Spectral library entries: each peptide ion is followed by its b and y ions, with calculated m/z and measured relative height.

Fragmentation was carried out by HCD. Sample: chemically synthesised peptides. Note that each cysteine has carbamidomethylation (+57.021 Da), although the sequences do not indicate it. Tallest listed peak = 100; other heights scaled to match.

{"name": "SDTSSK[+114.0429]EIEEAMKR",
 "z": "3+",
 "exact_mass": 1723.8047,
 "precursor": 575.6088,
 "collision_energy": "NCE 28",
 "x": [175.119, 203.066, 253.149, 303.214, 304.114, 317.671, 382.192, 425.183, 434.254, 438.734, 503.255, 505.292, 546.246, 624.324, 634.334, 667.840, 711.356, 720.316, 761.880, 763.377, 819.394, 849.358, 876.461, 962.443, 1005.503, 1091.485],
 "rel_int": [11, 40, 3, 4, 10, 7, 7, 1, 10, 8, 7, 20, 3, 22, 29, 47, 84, 2, 100, 35, 15, 10, 11, 4, 9, 2],
 "ion": ["y1", "b2", "y4²⁺", "y2", "b3", "y5²⁺", "y6²⁺", "b7²⁺", "y3", "y7²⁺", "y8²⁺", "y4", "b9²⁺", "y9²⁺", "y5", "y10²⁺", "y11²⁺", "b6", "y12²⁺", "y6", "y13²⁺", "b7", "y7", "b8", "y8", "b9"]}

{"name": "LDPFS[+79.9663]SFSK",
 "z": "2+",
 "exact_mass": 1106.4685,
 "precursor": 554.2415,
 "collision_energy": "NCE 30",
 "x": [147.113, 229.118, 234.145, 381.213, 440.186, 497.700, 635.244, 782.312, 879.365, 994.392],
 "rel_int": [6, 21, 1, 2, 100, 3, 7, 9, 36, 4],
 "ion": ["y1", "b2", "y2", "y3", "y7²⁺", "y8²⁺", "y5", "y6", "y7", "y8"]}

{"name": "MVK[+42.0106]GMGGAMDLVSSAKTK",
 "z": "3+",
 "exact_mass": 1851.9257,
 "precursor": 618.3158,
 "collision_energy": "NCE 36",
 "x": [147.113, 231.116, 248.160, 376.255, 401.222, 447.293, 458.243, 534.325, 589.284, 621.357, 632.832, 698.352, 703.327, 720.425, 726.863, 774.364, 811.916, 833.509, 948.536, 1020.431, 1079.577, 1264.657],
 "rel_int": [20, 11, 12, 14, 23, 14, 12, 21, 10, 100, 4, 4, 11, 55, 4, 29, 5, 31, 30, 12, 13, 15],
 "ion": ["y1", "b2", "y2", "y3", "b3", "y4", "b4", "y5", "b5", "y6", "y13²⁺", "y14²⁺", "b7", "y7", "y15²⁺", "b8", "y16²⁺", "y8", "y9", "b10", "y10", "y13"]}

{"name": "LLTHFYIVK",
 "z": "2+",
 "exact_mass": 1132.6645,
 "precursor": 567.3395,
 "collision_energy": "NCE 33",
 "x": [147.113, 227.175, 246.181, 403.732, 454.255, 510.797, 522.329, 612.350, 669.397, 775.414, 806.456, 888.498, 907.504, 987.566, 1020.588],
 "rel_int": [100, 41, 40, 28, 55, 18, 20, 28, 68, 69, 29, 32, 89, 12, 14],
 "ion": ["y1", "b2", "y2", "y6²⁺", "y7²⁺", "y8²⁺", "y4", "b5", "y5", "b6", "y6", "b7", "y7", "b8", "y8"]}

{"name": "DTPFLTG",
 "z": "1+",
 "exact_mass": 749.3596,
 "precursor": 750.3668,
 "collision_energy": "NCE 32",
 "x": [177.087, 217.082, 290.171, 314.135, 437.239, 461.203, 534.292, 574.287, 675.335],
 "rel_int": [18, 16, 28, 56, 9, 100, 99, 48, 19],
 "ion": ["y2", "b2", "y3", "b3", "y4", "b4", "y5", "b5", "b6"]}

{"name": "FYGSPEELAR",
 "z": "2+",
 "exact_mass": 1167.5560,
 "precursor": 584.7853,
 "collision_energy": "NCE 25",
 "x": [175.119, 246.156, 311.139, 357.693, 359.240, 368.160, 401.209, 455.193, 488.283, 511.251, 617.325, 714.378, 801.410, 858.432, 1021.495],
 "rel_int": [2, 2, 35, 7, 2, 11, 3, 11, 3, 6, 2, 60, 10, 100, 9],
 "ion": ["y1", "y2", "b2", "y6²⁺", "y3", "b3", "y7²⁺", "b4", "y4", "y9²⁺", "y5", "y6", "y7", "y8", "y9"]}

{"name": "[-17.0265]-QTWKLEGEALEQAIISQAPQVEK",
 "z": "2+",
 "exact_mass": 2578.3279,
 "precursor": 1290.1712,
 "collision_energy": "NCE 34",
 "x": [147.113, 276.155, 375.224, 503.282, 527.261, 600.335, 640.345, 671.372, 734.359, 769.388, 799.431, 826.409, 886.463, 955.452, 990.507, 999.547, 1026.489, 1112.631, 1139.573, 1183.668, 1268.616, 1311.727, 1396.674, 1440.769, 1467.711, 1553.853, 1580.796, 1624.891, 1693.880, 1810.954, 1939.997],
 "rel_int": [4, 6, 16, 3, 6, 100, 28, 31, 8, 18, 5, 3, 36, 5, 3, 23, 9, 12, 5, 9, 7, 7, 5, 10, 9, 5, 6, 5, 4, 5, 3],
 "ion": ["y1", "y2", "y3", "y4", "b4", "y5", "b5", "y6", "b13²⁺", "b6", "y7", "b7", "y8", "b8", "b18²⁺", "y9", "b9", "y10", "b10", "y11", "b11", "y12", "b12", "y13", "b13", "y14", "b14", "y15", "b15", "y17", "y18"]}

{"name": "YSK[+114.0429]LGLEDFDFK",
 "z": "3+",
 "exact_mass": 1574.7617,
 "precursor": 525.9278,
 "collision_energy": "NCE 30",
 "x": [147.113, 247.124, 251.103, 278.642, 294.181, 303.666, 332.177, 336.155, 388.719, 400.677, 409.208, 453.240, 457.219, 493.241, 542.271, 556.277, 606.325, 663.346, 671.304, 706.856, 776.430, 800.346, 905.473, 913.430, 970.452, 1020.500, 1083.536],
 "rel_int": [18, 1, 16, 4, 89, 1, 2, 2, 3, 1, 30, 4, 5, 11, 2, 42, 18, 43, 97, 10, 21, 100, 3, 11, 36, 1, 19],
 "ion": ["y1", "b3²⁺", "b2", "y4²⁺", "y2", "b4²⁺", "b5²⁺", "y5²⁺", "b6²⁺", "y6²⁺", "y3", "b7²⁺", "y7²⁺", "b3", "y9²⁺", "y4", "b4", "b5", "y5", "y11²⁺", "b6", "y6", "b7", "y7", "y8", "b8", "y9"]}

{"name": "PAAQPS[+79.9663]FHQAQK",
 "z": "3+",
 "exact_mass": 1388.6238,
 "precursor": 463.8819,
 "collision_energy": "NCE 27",
 "x": [147.113, 169.097, 240.134, 275.171, 306.167, 346.208, 368.193, 379.701, 458.689, 474.267, 511.726, 522.719, 558.237, 611.326, 646.793, 758.394, 1022.445],
 "rel_int": [62, 100, 66, 11, 23, 21, 68, 11, 4, 34, 37, 5, 11, 28, 13, 10, 15],
 "ion": ["y1", "b2", "b3", "y2", "y5²⁺", "y3", "b4", "y6²⁺", "b8²⁺", "y4", "y8²⁺", "b9²⁺", "b10²⁺", "y5", "y11²⁺", "y6", "y8"]}

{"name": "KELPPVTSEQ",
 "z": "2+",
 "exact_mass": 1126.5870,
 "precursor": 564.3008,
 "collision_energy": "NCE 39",
 "x": [147.076, 258.145, 276.119, 283.171, 363.151, 371.229, 383.229, 464.199, 468.282, 565.334, 660.320, 664.403, 757.373, 765.451, 852.483, 981.525],
 "rel_int": [100, 13, 9, 12, 5, 45, 2, 4, 30, 5, 10, 22, 33, 8, 4, 4],
 "ion": ["y1", "b2", "y2", "b5²⁺", "y3", "b3", "b7²⁺", "y4", "b4", "b5", "y6", "b6", "y7", "b7", "b8", "b9"]}

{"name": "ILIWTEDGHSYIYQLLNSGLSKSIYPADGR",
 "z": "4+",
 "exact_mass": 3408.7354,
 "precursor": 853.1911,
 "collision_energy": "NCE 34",
 "x": [175.119, 227.175, 232.140, 258.132, 340.259, 347.167, 418.204, 503.769, 515.257, 526.339, 547.285, 603.828, 632.338, 658.320, 675.854, 678.321, 732.876, 789.418, 791.405, 796.393, 845.960, 860.422, 878.437, 885.445, 909.989, 928.459, 962.142, 991.521, 1006.532, 1024.168, 1048.063, 1061.863, 1065.536, 1093.564, 1099.558, 1129.594, 1152.568, 1173.110, 1206.648, 1241.640, 1263.669, 1270.151, 1315.632, 1327.664, 1350.701, 1428.716, 1442.709, 1464.744, 1577.828, 1591.779, 1690.912, 1719.838],
 "rel_int": [5, 100, 68, 3, 12, 4, 4, 3, 56, 4, 4, 1, 6, 2, 8, 38, 14, 15, 15, 1, 8, 2, 44, 2, 4, 3, 6, 10, 13, 7, 4, 3, 1, 20, 1, 4, 1, 5, 4, 1, 9, 1, 4, 2, 8, 5, 2, 12, 4, 1, 2, 1],
 "ion": ["y1", "b2", "y2", "y5²⁺", "b3", "y3", "y4", "y9²⁺", "y5", "b4", "y10²⁺", "y11²⁺", "y12²⁺", "b11²⁺", "y13²⁺", "y6", "y14²⁺", "y15²⁺", "y7", "b13²⁺", "y16²⁺", "b14²⁺", "y8", "y24³⁺", "y17²⁺", "y25³⁺", "y26³⁺", "y18²⁺", "y9", "y27³⁺", "y19²⁺", "y28³⁺", "b9", "y10", "y29³⁺", "y20²⁺", "b10", "y21²⁺", "y11", "y22²⁺", "y12", "y23²⁺", "b11", "y24²⁺", "y13", "b12", "y26²⁺", "y14", "y15", "b13", "y16", "b14"]}

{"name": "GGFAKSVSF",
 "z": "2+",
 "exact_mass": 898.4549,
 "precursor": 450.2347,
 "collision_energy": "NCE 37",
 "x": [115.050, 166.086, 253.118, 262.119, 333.156, 461.251, 548.283, 567.314, 638.351, 647.351, 734.383],
 "rel_int": [6, 100, 38, 26, 10, 4, 15, 12, 12, 4, 2],
 "ion": ["b2", "y1", "y2", "b3", "b4", "b5", "b6", "y5", "y6", "b7", "b8"]}

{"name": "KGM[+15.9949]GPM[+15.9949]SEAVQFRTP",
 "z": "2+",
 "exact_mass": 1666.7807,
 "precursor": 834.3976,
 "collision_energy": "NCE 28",
 "x": [333.159, 373.219, 520.288, 648.346, 726.342, 747.415, 776.866, 818.452, 947.495, 1034.526],
 "rel_int": [33, 33, 67, 100, 67, 67, 100, 100, 33, 33],
 "ion": ["b3", "y3", "y4", "y5", "b13²⁺", "y6", "b14²⁺", "y7", "y8", "y9"]}